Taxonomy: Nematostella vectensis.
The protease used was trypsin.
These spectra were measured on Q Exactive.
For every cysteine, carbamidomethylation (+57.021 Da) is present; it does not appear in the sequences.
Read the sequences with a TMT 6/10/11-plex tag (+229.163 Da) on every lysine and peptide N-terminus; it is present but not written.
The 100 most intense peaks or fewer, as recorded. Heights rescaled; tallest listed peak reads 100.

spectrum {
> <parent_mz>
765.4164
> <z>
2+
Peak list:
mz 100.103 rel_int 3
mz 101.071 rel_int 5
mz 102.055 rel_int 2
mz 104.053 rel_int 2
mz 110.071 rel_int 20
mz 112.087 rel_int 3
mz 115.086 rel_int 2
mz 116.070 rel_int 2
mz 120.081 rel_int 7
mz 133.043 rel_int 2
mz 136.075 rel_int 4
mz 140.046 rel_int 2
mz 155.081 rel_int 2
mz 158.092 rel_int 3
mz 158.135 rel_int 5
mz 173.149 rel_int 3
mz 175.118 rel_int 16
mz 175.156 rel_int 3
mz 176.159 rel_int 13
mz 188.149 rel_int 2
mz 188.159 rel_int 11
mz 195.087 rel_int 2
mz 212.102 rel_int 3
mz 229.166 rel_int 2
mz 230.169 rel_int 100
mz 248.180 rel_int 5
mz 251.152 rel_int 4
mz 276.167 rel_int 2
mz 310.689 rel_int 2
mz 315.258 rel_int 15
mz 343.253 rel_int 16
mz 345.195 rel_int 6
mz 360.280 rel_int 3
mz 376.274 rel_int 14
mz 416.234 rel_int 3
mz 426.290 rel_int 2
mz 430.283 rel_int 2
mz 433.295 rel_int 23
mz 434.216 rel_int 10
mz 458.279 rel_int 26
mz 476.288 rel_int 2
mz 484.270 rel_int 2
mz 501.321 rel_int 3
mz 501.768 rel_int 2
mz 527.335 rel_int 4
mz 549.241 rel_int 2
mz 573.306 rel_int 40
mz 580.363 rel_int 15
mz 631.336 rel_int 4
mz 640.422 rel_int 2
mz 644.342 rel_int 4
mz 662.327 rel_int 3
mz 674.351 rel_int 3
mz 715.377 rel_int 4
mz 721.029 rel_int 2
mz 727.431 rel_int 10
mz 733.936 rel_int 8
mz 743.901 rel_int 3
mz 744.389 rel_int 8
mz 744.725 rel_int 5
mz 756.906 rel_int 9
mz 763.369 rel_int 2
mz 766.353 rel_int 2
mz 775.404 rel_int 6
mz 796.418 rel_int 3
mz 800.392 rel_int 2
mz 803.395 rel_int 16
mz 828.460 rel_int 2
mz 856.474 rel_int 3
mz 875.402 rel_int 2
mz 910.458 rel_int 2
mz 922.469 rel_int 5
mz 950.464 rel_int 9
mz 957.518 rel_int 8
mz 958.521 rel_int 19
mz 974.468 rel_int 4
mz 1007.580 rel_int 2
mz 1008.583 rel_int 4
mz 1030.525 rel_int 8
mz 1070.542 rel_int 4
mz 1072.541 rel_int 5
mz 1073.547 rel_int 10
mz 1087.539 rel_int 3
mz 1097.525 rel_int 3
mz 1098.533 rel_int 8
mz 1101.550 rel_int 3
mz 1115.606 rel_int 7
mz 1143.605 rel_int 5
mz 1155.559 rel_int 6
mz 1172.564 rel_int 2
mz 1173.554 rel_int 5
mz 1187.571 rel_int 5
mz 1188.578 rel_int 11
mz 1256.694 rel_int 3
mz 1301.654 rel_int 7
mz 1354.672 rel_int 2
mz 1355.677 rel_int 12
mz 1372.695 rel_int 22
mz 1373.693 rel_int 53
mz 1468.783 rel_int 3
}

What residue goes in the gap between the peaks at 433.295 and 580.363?
Here the gap is 147.068, a match for phenylalanine (F) with its residue mass of 147.068.

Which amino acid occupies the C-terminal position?
Lysine, symbol K.

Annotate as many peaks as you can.
m/z 376.274: y1
m/z 433.295: y2
m/z 580.363: y3
m/z 727.431: y4
m/z 856.474: y5
m/z 957.518: y6
m/z 1072.541: y7
m/z 1187.571: y8
m/z 343.253: b1
m/z 458.279: b2
m/z 573.306: b3
m/z 674.351: b4
m/z 803.395: b5
m/z 950.464: b6
m/z 1097.525: b7
m/z 315.258: a1
m/z 430.283: a2
m/z 775.404: a5
m/z 922.469: a6
m/z 756.906: parent-NH3²⁺
m/z 102.055: immonium E
m/z 120.081: immonium F
m/z 230.169: intact tag

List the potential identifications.
* LDDTEFFGK | very strong

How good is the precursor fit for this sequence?
Calculated m/z: 765.4162; error: +0.2 ppm.